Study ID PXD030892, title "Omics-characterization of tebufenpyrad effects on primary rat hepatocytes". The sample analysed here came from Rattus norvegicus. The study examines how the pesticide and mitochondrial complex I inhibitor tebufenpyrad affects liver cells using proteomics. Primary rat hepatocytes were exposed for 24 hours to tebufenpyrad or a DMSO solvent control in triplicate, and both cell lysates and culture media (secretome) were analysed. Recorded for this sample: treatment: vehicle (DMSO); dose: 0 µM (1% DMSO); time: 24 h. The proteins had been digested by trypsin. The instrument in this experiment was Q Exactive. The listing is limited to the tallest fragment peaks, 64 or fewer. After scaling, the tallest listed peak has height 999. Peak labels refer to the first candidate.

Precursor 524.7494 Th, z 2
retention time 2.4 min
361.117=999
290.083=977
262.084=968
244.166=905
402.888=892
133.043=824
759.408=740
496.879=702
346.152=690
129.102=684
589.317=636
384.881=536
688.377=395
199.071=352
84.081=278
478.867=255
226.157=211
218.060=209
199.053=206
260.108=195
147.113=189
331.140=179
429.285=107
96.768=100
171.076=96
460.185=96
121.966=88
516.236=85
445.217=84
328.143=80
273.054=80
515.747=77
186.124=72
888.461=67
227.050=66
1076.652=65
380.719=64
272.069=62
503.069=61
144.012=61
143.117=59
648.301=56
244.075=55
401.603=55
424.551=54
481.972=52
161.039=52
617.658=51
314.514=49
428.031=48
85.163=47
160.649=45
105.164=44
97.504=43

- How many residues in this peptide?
  Number of residues: 9.

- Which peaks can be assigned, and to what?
  147.113 y1 +K | 244.166 y2 +P | 429.285 y4 +GK | 589.317 y5 +C(+57.02) | 688.377 y6 +V | 759.408 y7 +A | 888.461 y8 +E | 290.083 b2 +C(+57.02)E | 361.117 b3 +A | 460.185 b4 +V | 129.102 y1-H2O | 226.157 y2-H2O | 272.069 b2-H2O | 133.043 a1 | 262.084 a2 | 515.747 precursor-H2O 2+ | 516.236 precursor-NH3 2+ | 186.124 internal GK | 218.060 internal C(+57.02)G | 260.108 internal VC(+57.02) | 346.152 internal C(+57.02)GK | 84.081 K-NH3 immonium

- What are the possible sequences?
  C(+57.02)EAVC(+57.02)GKPK (confidence 99%)

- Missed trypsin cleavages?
  None were missed.

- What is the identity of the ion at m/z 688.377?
  m/z: 688.377 | Ion: y6 | Description: the last 6 residues (VCGKPK), charge 1+

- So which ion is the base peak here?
  m/z 361.117 is labelled b3, which refers to the first 3 residues (CEA), charge 1+.